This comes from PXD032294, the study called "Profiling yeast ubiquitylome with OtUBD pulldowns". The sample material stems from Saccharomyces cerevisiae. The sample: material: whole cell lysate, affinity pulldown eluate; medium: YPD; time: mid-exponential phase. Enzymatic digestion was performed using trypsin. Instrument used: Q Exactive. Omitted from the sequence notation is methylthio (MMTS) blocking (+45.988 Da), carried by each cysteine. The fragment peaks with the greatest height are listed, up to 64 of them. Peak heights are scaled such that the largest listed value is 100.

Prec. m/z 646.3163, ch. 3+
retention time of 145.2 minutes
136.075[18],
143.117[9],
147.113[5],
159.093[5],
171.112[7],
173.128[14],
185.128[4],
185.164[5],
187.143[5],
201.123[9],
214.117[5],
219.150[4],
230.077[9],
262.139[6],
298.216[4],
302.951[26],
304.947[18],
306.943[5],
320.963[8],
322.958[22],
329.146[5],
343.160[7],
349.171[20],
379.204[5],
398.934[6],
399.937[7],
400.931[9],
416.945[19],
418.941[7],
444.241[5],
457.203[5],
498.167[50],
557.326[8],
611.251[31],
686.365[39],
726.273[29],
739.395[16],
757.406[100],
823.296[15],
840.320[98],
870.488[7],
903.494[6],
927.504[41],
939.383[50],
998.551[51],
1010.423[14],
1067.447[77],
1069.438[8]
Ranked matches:
1. KLDSLEALGAVNDICSDK: secure, 99%
Elemental formula: C80H137N21O30S2
Calculated mass: 1935.9282 Da
Precursor error: -0.6 ppm
Explained intensity: 80%
Labelled peaks:
136.075[18] ?,
143.117[9] internal LG-CO,
147.113[5] y1,
159.093[5] ?,
171.112[7] internal LG,
173.128[14] internal SL-CO,
185.128[4] internal AL,
185.164[5] ?,
187.143[5] ?,
201.123[9] internal SL,
214.117[5] internal VN,
219.150[4] ?,
230.077[9] internal ND,
262.139[6] y2,
298.216[4] ?,
302.951[26] ?,
304.947[18] ?,
306.943[5] ?,
320.963[8] ?,
322.958[22] ?,
329.146[5] internal VND,
343.160[7] internal NDI,
349.171[20] y3,
379.204[5] b7^2,
398.934[6] ?,
399.937[7] ?,
400.931[9] ?,
416.945[19] ?,
418.941[7] ?,
444.241[5] b4,
457.203[5] ?,
498.167[50] y4,
557.326[8] b5,
611.251[31] y5,
686.365[39] b6,
726.273[29] y6,
739.395[16] b7-H2O,
757.406[100] b7,
823.296[15] y7-NH3,
840.320[98] y7,
870.488[7] b8,
903.494[6] ?,
927.504[41] b9,
939.383[50] y8,
998.551[51] b10,
1010.423[14] y9,
1067.447[77] y10,
1069.438[8] ?